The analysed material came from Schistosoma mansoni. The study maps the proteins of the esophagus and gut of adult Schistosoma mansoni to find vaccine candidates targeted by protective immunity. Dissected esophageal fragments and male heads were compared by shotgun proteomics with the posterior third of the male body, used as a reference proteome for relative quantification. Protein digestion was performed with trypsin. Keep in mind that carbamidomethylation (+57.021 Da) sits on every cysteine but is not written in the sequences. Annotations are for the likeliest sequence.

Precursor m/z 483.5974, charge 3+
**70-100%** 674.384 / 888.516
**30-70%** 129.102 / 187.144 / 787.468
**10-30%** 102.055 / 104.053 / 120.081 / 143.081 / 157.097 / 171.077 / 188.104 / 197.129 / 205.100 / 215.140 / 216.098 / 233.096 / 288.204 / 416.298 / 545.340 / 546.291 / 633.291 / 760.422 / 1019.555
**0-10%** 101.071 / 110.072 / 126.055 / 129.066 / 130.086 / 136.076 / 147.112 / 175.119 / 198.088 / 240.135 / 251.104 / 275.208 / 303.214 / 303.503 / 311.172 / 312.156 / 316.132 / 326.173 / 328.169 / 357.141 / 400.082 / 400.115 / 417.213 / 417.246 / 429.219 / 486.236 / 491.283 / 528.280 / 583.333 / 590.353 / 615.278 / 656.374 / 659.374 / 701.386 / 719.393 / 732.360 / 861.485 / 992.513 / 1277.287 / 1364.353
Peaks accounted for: y1+ +K (147.11); y2+ +R (303.21); y3+ +L (416.30); y4+ +E (545.34); y5+ +E (674.38); y6+ +I (787.47); y7+ +T (888.52); y8+ +M (1019.56); b2+ +NT (216.10); y1-H2O+ (129.10); y1-NH3+ (130.09); y5-H2O+ (656.37); b2-H2O+ (198.09); b3-H2O+ (311.17); b3-NH3+ (312.16); a2+ (188.10); int(TL-CO) (187.14); int(TL-H2O) (197.13); int(TM-CO) (205.10); int(TL) (215.14); int(TM) (233.10); int(EELR) (528.28); E immonium (102.06); M immonium (104.05)
Rank 1: NTLTMTIEELRK
Match confidence: very strong, 99%
Modifications: none | Mass error: -0.1 ppm | Matched intensity: 63% | Cleavages seen: 9 of 11 | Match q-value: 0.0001 | Protein: TMF_TATA_bd domain-containing protein (A0A3Q0KU06) | Organism: Schistosoma mansoni | Precursor neutral mass: 1447.770 Da